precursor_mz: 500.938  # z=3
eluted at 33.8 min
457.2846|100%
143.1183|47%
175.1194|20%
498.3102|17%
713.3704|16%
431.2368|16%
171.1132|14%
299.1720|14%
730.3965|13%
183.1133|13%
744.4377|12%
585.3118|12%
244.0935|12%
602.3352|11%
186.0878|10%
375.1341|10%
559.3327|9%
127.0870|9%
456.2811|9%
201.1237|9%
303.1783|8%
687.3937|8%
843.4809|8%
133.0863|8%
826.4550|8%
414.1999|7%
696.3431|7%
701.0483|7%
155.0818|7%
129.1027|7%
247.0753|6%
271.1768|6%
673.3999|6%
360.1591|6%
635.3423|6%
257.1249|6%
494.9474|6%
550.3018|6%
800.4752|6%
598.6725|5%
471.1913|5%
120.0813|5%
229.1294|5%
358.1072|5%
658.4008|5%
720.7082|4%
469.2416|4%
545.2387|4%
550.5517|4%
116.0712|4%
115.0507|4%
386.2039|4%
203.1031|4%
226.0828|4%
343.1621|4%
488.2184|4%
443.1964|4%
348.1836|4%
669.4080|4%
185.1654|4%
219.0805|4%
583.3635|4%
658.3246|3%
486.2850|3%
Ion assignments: a2 at 143.12, b2 at 171.11, y1 at 175.12, a3 at 271.18, b3 at 299.17, y2 at 303.18, internal-VQD at 343.16, internal-DML at 360.16, internal-QDM at 375.13, a4 at 386.20, b4 at 414.20, y3 at 431.24, internal-QDML at 488.22, b5 at 545.24, y4-NH3 at 585.31, y4 at 602.34, b6 at 658.32, y5-NH3 at 713.37, y5 at 730.40, y6-NH3 at 826.46, y6 at 843.48
Interpretation: AVQDMLLQK[Carbamyl]QQR (confidence 90%)
Mods: carbamylation on K9
Theoretical neutral mass: 1499.7878 Da
Intensity explained: 39%
Protein: Putative Peptidyl-prolyl cis-trans isomerase D (NITINOP_0092, A0A0S4KKW6)

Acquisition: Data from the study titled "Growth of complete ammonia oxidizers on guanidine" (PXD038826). Species of origin: Candidatus Nitrospira inopinata. The protein sample was treated with trypsin for digestion. MS/MS on Q Exactive HF, fragmentation by HCD.